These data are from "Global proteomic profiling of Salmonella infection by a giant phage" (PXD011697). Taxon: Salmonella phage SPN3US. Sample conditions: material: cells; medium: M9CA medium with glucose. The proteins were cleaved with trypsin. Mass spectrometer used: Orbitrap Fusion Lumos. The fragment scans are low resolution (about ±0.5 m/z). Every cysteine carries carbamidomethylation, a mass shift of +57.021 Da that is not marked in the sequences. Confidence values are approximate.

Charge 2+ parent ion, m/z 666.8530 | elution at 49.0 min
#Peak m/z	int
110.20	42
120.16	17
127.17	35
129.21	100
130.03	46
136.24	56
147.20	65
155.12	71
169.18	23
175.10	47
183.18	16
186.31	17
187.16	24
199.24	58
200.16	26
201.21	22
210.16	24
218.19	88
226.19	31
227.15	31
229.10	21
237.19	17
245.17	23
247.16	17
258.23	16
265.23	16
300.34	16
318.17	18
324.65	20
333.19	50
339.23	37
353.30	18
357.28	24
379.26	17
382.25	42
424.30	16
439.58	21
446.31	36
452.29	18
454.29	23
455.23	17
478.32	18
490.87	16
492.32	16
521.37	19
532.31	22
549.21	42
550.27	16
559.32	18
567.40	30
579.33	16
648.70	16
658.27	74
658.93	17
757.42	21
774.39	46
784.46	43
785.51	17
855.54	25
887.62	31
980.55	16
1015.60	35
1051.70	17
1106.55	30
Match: (+26)-KYCAPQIIDAK (confidence 0.85)
Mods: an acetaldehyde adduct on the N-terminus | Precursor mass error: +0.5 ppm | Intensity explained: 45% | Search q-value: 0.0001 | Neutral mass: 1331.691 Da | Residues the ladder does not order: P5-Q6
What each peak is: 129.21: y1-H2O, 218.19: y2, 155.12: b1, 147.20: y1, 136.24: immonium Y, 333.19: y3, 774.39: b6, 784.46: y7, 549.21: b4, 446.31: y4, 127.17: a1, 1015.60: y9, 887.62: b7, 855.54: y8, 532.31: b4-NH3, 757.42: b6-NH3, 521.37: a4, 559.32: y5, 318.17: b2, 478.32: b3, 785.51: y7 iso1, 550.27: b4 iso1